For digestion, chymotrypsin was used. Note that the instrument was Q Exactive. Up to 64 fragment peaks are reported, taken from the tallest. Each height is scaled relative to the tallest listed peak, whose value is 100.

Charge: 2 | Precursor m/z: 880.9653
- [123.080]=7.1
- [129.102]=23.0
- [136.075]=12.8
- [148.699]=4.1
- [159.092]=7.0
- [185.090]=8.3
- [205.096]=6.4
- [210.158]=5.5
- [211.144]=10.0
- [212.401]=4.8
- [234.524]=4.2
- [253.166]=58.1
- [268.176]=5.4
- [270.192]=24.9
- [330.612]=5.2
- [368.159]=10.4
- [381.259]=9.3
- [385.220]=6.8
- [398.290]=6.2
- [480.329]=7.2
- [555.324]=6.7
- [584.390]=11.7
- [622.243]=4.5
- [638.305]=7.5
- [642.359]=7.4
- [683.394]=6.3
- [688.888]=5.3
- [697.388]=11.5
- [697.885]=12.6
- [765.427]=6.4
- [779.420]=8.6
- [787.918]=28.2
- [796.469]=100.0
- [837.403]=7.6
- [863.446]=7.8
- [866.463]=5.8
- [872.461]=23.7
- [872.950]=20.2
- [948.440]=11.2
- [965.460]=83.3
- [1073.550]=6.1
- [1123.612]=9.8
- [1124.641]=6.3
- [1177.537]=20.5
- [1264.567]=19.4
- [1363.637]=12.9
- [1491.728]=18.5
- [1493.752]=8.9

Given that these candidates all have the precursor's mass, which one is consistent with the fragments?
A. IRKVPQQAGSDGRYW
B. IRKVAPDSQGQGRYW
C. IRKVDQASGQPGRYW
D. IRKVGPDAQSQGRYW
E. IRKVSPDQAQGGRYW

IRKVSPDQAQGGRYW, candidate E. In terms of matched b and y ions, the counts are 8 for A, 8 for B, 8 for C, 8 for D and 15 for E.

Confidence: secure
Fragment assignments: b7 (796.47), y8 (965.46), b2-NH3 (253.17), b2 (270.19), p-NH3^2+ (872.46), y10 (1177.54), y11 (1264.57), y13 (1491.73), y12 (1363.64), imm Y (136.08), b13^2+ M+1 (697.89), b5 (584.39), b13^2+ (697.39), y8-NH3 (948.44), y2 (368.16), b10 (1123.61), b3-NH3 (381.26), internal-SP (185.09), y7 (837.40), y5 (638.31), b4-NH3 (480.33), imm W (159.09), y1 (205.10), b3 (398.29)